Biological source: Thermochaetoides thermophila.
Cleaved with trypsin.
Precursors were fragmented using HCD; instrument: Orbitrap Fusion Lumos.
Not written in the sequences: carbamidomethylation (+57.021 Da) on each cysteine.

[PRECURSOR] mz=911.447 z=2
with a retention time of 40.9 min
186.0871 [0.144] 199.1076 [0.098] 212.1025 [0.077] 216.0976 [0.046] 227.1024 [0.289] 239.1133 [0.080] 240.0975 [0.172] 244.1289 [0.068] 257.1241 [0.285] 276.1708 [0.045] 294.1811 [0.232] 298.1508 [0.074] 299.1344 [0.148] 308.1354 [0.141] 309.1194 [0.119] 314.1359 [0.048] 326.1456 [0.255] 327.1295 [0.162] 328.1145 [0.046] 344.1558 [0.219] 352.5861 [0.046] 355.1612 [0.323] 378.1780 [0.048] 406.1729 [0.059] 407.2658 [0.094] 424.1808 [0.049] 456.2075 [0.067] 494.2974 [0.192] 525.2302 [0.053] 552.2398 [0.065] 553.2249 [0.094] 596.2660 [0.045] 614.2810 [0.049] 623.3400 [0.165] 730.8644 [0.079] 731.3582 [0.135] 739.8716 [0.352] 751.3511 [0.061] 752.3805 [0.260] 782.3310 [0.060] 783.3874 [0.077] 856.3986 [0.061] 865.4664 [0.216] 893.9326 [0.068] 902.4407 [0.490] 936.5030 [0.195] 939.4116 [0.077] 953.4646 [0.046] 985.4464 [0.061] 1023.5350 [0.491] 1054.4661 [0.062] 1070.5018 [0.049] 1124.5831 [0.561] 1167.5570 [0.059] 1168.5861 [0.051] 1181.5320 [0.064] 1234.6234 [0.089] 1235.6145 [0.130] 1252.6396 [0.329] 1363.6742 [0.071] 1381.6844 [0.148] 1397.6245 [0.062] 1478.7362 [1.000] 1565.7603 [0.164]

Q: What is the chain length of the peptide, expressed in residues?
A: Residue count: 17.

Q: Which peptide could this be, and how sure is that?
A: QGASPEQTSALEESLFK, probability 0.99

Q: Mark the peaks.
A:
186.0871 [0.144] [b2] 199.1076 [0.098] [int(PE-CO)] 212.1025 [0.077] [unassigned] 216.0976 [0.046] [int(GAS)] 227.1024 [0.289] [int(PE)] 239.1133 [0.080] [b3-H2O] 240.0975 [0.172] [b3-NH3] 244.1289 [0.068] [unassigned] 257.1241 [0.285] [b3] 276.1708 [0.045] [y2-H2O] 294.1811 [0.232] [y2] 298.1508 [0.074] [unassigned] 299.1344 [0.148] [unassigned] 308.1354 [0.141] [unassigned] 309.1194 [0.119] [unassigned] 314.1359 [0.048] [int(SPE)] 326.1456 [0.255] [b4-H2O] 327.1295 [0.162] [b4-NH3] 328.1145 [0.046] [unassigned] 344.1558 [0.219] [b4] 352.5861 [0.046] [unassigned] 355.1612 [0.323] [int(PEQ)] 378.1780 [0.048] [unassigned] 406.1729 [0.059] [unassigned] 407.2658 [0.094] [y3] 424.1808 [0.049] [b5-NH3] 456.2075 [0.067] [int(PEQT)] 494.2974 [0.192] [y4] 525.2302 [0.053] [unassigned] 552.2398 [0.065] [b6-H2O] 553.2249 [0.094] [b6-NH3] 596.2660 [0.045] [unassigned] 614.2810 [0.049] [int(PEQTSA)] 623.3400 [0.165] [y5] 730.8644 [0.079] [y13-H2O++] 731.3582 [0.135] [y13-NH3++] 739.8716 [0.352] [y13++] 751.3511 [0.061] [unassigned] 752.3805 [0.260] [y6] 782.3310 [0.060] [b8-NH3] 783.3874 [0.077] [y14++] 856.3986 [0.061] [unassigned] 865.4664 [0.216] [y7] 893.9326 [0.068] [unassigned] 902.4407 [0.490] [prec-H2O++] 936.5030 [0.195] [y8] 939.4116 [0.077] [b10-H2O] 953.4646 [0.046] [unassigned] 985.4464 [0.061] [unassigned] 1023.5350 [0.491] [y9] 1054.4661 [0.062] [unassigned] 1070.5018 [0.049] [b11] 1124.5831 [0.561] [y10] 1167.5570 [0.059] [unassigned] 1168.5861 [0.051] [unassigned] 1181.5320 [0.064] [b12-H2O] 1234.6234 [0.089] [y11-H2O] 1235.6145 [0.130] [y11-NH3] 1252.6396 [0.329] [y11] 1363.6742 [0.071] [y12-H2O] 1381.6844 [0.148] [y12] 1397.6245 [0.062] [b14-H2O] 1478.7362 [1.000] [y13] 1565.7603 [0.164] [y14]